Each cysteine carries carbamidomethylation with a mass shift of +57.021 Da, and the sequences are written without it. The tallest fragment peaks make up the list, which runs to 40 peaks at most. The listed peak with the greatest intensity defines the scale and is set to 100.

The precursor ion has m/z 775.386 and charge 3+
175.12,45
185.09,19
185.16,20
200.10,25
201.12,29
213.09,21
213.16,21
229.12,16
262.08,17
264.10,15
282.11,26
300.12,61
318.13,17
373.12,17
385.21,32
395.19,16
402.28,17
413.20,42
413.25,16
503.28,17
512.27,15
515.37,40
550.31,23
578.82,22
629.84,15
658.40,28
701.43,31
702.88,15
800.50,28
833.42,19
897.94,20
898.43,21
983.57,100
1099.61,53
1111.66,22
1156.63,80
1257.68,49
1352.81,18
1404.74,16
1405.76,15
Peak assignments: 175.12 is y1; 185.09 is int PS; 185.16 is int LV-CO; 201.12 is int SL; 213.09 is b2-H2O; 213.16 is int LV; 229.12 is int VE; 262.08 is int CT; 300.12 is b3-H2O; 318.13 is b3; 402.28 is y3; 413.20 is b4-H2O; 512.27 is b5-H2O; 515.37 is y4; 550.31 is y10++; 578.82 is y11++; 701.43 is y6; 702.88 is y13++; 800.50 is y7; 833.42 is y15++; 897.94 is y16++; 1099.61 is y10; 1156.63 is y11; 1257.68 is y12; 1404.74 is y13
Match: ETSLVECTFTGPSDVADLKVR
Assignment confidence: 0.99
Calculated mass: 2323.1366 Da
Share of listed intensity explained: 66%
Backbone bonds with an ion: 12 of 20
Taxon: Ruegeria pomeroyi

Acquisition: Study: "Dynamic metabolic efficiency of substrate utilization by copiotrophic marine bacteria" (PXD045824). Organisms in this study: Alteromonas macleodii and Ruegeria pomeroyi DSS-3. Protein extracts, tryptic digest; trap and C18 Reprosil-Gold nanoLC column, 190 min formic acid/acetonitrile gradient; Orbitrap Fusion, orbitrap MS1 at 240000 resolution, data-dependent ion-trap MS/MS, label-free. Recorded for this sample: strain: DSS-3; material: cells; medium: acetate. The digesting enzyme was trypsin. Acquisition instrument: Orbitrap Fusion.